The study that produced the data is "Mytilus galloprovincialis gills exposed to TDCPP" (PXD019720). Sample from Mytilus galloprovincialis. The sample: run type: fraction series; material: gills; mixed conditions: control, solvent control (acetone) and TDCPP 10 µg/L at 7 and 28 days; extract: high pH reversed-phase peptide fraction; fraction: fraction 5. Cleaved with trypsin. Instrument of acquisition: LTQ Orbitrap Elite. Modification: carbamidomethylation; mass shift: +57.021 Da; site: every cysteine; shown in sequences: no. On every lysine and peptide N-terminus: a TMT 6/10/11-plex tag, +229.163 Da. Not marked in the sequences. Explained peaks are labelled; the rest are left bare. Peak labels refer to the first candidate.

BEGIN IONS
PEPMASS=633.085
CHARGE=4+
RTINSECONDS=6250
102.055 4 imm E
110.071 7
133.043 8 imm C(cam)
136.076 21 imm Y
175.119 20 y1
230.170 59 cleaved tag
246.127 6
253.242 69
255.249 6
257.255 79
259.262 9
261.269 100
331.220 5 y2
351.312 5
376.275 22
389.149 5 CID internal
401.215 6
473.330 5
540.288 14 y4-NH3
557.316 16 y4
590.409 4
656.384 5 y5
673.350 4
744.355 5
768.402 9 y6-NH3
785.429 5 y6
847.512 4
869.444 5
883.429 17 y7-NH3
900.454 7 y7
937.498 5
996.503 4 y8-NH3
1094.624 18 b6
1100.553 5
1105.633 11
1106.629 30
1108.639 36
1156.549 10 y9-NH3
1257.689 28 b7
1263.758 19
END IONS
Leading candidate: FKSGSEYVCIDEVPERR (prob. 99%)
Mods: only the fixed ones | Molecular formula: C105[13C]8H179N27[15N]2O34S | Theoretical neutral mass: 2528.3099 Da | Intensity explained: 37% | Cleavages seen: 8 of 16 | Order not shown by the fragments: F1-E6, V8-I10, P14-E15